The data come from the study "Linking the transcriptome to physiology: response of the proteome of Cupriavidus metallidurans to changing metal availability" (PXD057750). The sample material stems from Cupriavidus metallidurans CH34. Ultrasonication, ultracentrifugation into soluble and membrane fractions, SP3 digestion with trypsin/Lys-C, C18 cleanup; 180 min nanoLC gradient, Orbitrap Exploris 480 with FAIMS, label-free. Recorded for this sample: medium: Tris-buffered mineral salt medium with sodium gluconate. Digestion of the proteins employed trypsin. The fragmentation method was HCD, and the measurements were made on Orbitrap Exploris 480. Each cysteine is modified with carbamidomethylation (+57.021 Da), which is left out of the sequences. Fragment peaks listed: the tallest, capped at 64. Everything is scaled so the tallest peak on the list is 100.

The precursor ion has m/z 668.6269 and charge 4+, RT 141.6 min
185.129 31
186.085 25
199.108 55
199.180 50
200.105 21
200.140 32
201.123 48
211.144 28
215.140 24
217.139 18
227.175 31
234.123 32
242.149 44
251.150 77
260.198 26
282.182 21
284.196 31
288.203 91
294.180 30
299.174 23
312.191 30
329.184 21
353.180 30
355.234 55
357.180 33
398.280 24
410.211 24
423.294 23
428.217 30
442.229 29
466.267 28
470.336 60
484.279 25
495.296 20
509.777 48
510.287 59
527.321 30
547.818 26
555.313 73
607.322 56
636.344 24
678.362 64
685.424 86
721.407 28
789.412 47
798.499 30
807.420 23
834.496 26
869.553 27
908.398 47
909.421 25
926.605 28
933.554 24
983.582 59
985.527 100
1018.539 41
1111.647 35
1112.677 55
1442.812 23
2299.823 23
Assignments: 260.20 (y2) | 470.34 (y4) | 926.61 (y8) | 1112.68 (y9) | 721.41 (y12++) | 834.50 (y14++) | 933.55 (y16++) | 251.15 (b2) | 607.32 (b6) | 678.36 (b7)
Ranking:
#1 IHPTSAAQPTLLDN[Deamidated]VWSQLKPLLK - 0.85
Elemental formula: C123H199N31O35 | Calculated mass: 2670.4745 Da | Bonds covered: 10 of 23 | From protein: Acyl-CoA thioesterase (Rmet_1881, Q1LM66) | Protein positions: 200-223 | Protein's organism: Cupriavidus metallidurans | Measured neutral mass: 2670.478 Da